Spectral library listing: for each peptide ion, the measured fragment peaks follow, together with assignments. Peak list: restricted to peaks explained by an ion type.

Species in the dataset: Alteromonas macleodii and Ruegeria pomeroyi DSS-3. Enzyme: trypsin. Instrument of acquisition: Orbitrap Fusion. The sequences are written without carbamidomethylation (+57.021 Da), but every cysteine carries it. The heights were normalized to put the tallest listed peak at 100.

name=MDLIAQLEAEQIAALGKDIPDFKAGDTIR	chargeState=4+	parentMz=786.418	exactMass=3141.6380
peak 175.1185 15 y1
peak 183.0759 17 EA-H2O internal
peak 185.1280 9 IA internal
peak 197.1280 10 TI-H2O internal
peak 199.1797 19 LI-CO internal
peak 200.1026 43 AQ internal
peak 201.0871 13 EA internal
peak 201.1232 12 DL-CO internal
peak 213.0871 10 PD internal
peak 214.1549 11 QL-CO internal
peak 215.1388 8 TI internal
peak 219.0793 13 a2
peak 227.1749 9 LI internal
peak 229.1174 15 DL internal
peak 242.1497 11 QL internal
peak 243.1337 12 LE internal
peak 247.0738 85 b2
peak 313.1862 23 IAQ internal
peak 329.1447 12 AEQ internal
peak 342.2026 13 DLI internal
peak 360.1571 100 b3
peak 389.2484 20 y3
peak 413.2379 9 DLIA internal
peak 442.2287 9 AQLE internal
peak 445.2468 12 y8-H2O^2
peak 454.2540 17 y8^2
peak 473.2435 12 b4
peak 560.2938 24 y10^2
peak 616.8370 10 y11^2
peak 632.3326 38 y6
peak 766.9045 17 y14^2
peak 823.4473 12 y15^2
peak 858.9591 21 y16^2
peak 861.4611 12 b24^3
peak 894.4857 28 y17^2
peak 894.9857 36 y17^2 13C
peak 907.5027 15 y8
peak 951.0330 16 y18^2
peak 1079.5753 10 y20^2
peak 1115.0914 22 y21^2
peak 1119.5754 67 y10
peak 1170.6088 8 y22-H2O^2
peak 1179.6244 23 y22^2
peak 1232.6642 13 y11
peak 1236.1681 15 y23^2
peak 1347.6917 13 y12
peak 1532.7809 14 y14
END
Probability: 0.99

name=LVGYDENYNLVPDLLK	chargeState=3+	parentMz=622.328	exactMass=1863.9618
peak 185.0920 2 PD-CO internal
peak 185.1646 48 a2
peak 193.0969 9 GY-CO internal
peak 200.1386 7 NL-CO internal
peak 201.1234 4 DL-CO internal
peak 213.0868 32 PD internal
peak 213.1595 20 b2
peak 221.0921 4 GY internal
peak 228.1341 6 NL internal
peak 229.1180 7 DL internal
peak 244.0928 2 EN internal
peak 245.0763 6 DE internal
peak 260.1965 10 y2
peak 270.1805 5 b3
peak 278.1136 10 NY internal
peak 293.1828 7 y5^2
peak 326.1704 48 PDL internal
peak 336.1174 7 GYD internal
peak 359.1196 7 DEN internal
peak 373.2802 15 y3
peak 391.1968 2 YNL internal
peak 439.2564 17 PDLL internal
peak 488.3044 6 y4
peak 522.1815 2 YDEN internal
peak 548.2734 6 b5
peak 567.3448 2 y5-H2O
peak 585.3603 100 y5
peak 677.3121 2 b6
peak 684.4282 26 y6
peak 774.3205 2 b7-NH3
peak 791.3525 7 b7
peak 797.5114 14 y7
peak 894.5352 2 y8-NH3
peak 911.5565 11 y8
peak 954.4151 2 b8
peak 1051.4426 2 b9-NH3
peak 1068.4579 5 b9
END
Probability: 0.99

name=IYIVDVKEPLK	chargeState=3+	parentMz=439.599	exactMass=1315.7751
peak 183.1488 7 PL-CO internal
peak 185.1645 25 IV-CO internal
peak 187.1074 12 VD-CO internal
peak 211.1437 5 PL internal
peak 213.1594 8 IV internal
peak 215.1022 9 VD internal
peak 228.1705 4 VK internal
peak 249.1592 100 a2
peak 260.1964 6 y2
peak 277.1539 36 b2
peak 328.1859 10 IVD internal
peak 339.2387 3 y3-H2O
peak 357.2513 36 y3
peak 414.7444 7 y7^2
peak 442.2679 3 VDVK internal
peak 464.2792 14 y8^2
peak 468.2811 20 y4-H2O
peak 472.2364 7 DVKE internal
peak 486.2916 13 y4
peak 491.2477 3 YIVD internal
peak 520.8219 6 y9^2
peak 614.3861 15 y5
peak 713.4536 13 y6
peak 828.4806 36 y7
peak 927.5491 30 y8
END
Probability: 0.99